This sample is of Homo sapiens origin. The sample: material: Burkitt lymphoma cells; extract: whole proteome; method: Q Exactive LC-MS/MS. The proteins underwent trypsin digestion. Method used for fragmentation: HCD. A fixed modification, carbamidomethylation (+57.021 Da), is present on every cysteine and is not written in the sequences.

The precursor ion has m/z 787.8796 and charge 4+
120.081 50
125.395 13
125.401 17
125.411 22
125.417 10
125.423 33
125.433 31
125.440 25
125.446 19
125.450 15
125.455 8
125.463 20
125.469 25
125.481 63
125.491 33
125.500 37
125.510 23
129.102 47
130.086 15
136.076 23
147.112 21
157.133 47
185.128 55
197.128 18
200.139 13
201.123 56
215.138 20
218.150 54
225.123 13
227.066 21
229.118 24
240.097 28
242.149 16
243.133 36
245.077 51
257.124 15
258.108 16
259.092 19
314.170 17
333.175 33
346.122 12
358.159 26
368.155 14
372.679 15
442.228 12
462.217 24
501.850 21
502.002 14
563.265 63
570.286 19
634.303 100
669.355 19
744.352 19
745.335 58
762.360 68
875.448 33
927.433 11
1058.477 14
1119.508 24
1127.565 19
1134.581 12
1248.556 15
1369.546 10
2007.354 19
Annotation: 147.112 [y(1) +K] | 218.150 [y(2) +A] | 333.175 [y(3) +D] | 462.217 [y(4) +E] | 563.265 [y(5) +T] | 634.303 [y(6) +A] | 762.360 [y(7) +Q] | 875.448 [y(8) +L] | 1119.508 [y(10) +DE] | 1248.556 [y(11) +E] | 185.128 [b(2) +AL] | 314.170 [b(3) +E] | 442.228 [b(4) +Q] | 570.286 [b(5) +Q] | 669.355 [b(6) +V] | 927.433 [b(8) +EE] | 1058.477 [b(9) +M] | 129.102 [y(1)-H2O] | 130.086 [y(1)-NH3] | 200.139 [y(2)-H2O] | 201.123 [y(2)-NH3] | 744.352 [y(7)-H2O] | 745.335 [y(7)-NH3] | 372.679 [y(7)-H2O^2] | 157.133 [a(2)] | 215.138 [internal LE-CO] | 225.123 [internal LE-H2O] | 227.066 [internal ED-H2O] | 229.118 [internal VE] | 240.097 [internal EQ-H2O] | 242.149 [internal QL] | 243.133 [internal LE] | 245.077 [internal ED] | 257.124 [internal QQ] | 258.108 [internal EQ] | 259.092 [internal EE] | 346.122 [internal TED] | 358.159 [internal VEE]
Sequence: ALEQQVEEMKTQLEELEDELQATEDAK picked at isotope +1 - high, 90%
Modified residues: none
Species: Homo sapiens
Precursor neutral mass: 3147.489 Da (M+1 peak)